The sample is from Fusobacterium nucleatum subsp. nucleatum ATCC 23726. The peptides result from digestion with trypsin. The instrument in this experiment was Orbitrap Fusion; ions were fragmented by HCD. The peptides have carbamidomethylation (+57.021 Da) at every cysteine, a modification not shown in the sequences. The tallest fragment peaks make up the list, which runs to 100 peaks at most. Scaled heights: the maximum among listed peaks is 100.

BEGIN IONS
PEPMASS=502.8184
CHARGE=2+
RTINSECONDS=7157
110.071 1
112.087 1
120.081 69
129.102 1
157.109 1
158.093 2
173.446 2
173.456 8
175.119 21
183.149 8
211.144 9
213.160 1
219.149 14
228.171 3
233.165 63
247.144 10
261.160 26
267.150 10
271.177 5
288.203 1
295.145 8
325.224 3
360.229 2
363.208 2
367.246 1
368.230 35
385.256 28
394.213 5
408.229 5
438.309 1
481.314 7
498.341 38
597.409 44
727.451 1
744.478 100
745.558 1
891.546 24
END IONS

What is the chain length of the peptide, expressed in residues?
A total of 8 residues.

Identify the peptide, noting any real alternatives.
IFFVLPLR, probability 99%

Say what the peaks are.
112.087: immonium R-17, 120.081: immonium F, 157.109: y1-18, 158.093: y1-17, 175.119: y1, 183.149: internal LP-28, 211.144: internal LP, 213.160: internal VL, 219.149: internal FV-28, 233.165: a2, 247.144: internal FV, 261.160: b2, 267.150: internal FF-28, 271.177: y2-17, 288.203: y2, 295.145: internal FF, 360.229: internal FVL, 367.246: y3-18, 368.230: y3-17, 385.256: y3, 394.213: internal FFV, 408.229: b3, 481.314: y4-17, 498.341: y4, 597.409: y5, 727.451: y6-17, 744.478: y6, 891.546: y7

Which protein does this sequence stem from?
CRISPR-associated helicase Cas3 (cas3, D5RD27), residues 259 to 266.